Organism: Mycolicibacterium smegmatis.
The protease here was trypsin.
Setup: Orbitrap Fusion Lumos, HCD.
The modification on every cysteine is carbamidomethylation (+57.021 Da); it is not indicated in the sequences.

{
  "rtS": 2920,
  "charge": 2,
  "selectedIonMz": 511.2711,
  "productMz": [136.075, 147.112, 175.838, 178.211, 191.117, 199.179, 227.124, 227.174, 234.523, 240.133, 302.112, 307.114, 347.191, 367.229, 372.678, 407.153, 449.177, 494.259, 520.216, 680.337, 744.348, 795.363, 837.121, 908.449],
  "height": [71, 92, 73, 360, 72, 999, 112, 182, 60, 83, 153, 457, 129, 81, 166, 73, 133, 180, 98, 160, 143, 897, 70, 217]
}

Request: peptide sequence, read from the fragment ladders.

A precursor at m/z 511.2711 with charge 2+ means a neutral mass of 1020.528 Da.

Stepping through the y ions from the C-terminus, beginning from water plus a proton (19.018):
y1 147.112: +128.094 = K
y3 347.191: +200.079 = a gap that may be A + E (this step gives no order)
y4 494.259: +147.068 = F
y5 680.337: +186.078 = W
y6 795.363: +115.026 = D
y7 908.449: +113.086 = L/I
The gap from the last y ion to the whole peptide (MH+) is 113.09, which corresponds to L/I

Combined: LLDWF{200.079}K. These steps give only the mass of each gap. Each L may be isoleucine.

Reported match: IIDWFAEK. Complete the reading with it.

AE weighs 200.080, for the gap of 200.079.
Calculated mass 1020.528 Da; observed 1020.528 Da.

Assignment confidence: 99%
Labelled peaks: y1 147.112 | y3 347.191 | y4 494.259 | y5 680.337 | y6 795.363 | y7 908.449 | b2 227.174 | a2 199.179 | DW internal 302.112 | DWF internal 449.177 | DWFA internal 520.216